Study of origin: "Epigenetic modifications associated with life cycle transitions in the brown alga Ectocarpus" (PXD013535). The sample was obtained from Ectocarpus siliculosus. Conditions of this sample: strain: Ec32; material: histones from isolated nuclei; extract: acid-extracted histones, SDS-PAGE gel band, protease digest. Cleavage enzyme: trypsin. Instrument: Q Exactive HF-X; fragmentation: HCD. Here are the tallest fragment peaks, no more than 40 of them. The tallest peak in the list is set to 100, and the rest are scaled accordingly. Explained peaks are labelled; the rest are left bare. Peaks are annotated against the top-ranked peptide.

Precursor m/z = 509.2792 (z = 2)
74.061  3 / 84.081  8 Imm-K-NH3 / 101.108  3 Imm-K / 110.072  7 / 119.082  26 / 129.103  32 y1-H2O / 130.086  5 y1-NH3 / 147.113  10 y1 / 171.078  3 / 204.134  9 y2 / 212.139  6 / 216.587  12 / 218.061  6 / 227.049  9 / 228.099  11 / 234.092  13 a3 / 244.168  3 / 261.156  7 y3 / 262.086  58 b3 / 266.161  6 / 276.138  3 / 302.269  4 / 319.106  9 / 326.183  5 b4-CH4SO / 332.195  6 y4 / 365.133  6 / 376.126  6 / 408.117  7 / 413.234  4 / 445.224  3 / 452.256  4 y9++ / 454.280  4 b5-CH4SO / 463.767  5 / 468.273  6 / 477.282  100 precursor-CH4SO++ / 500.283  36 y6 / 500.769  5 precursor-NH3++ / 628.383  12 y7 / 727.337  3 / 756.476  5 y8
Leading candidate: GGM(ox)KKPAAGGK
Confidence: confident, 99%
Mods: oxidation on M3
Formula: C42H76N14O13S
Calculated monoisotopic mass: 1016.5437 Da
Explained intensity: 69%
Cleavages seen: 8 of 10
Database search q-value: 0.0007
Protein match: ZNF598/HEL2 PAH domain-containing protein (Esi_0638_0005, D7G5E7)
Position in protein: 910-920
Taxon: Ectocarpus siliculosus
Neutral mass: 1016.544 Da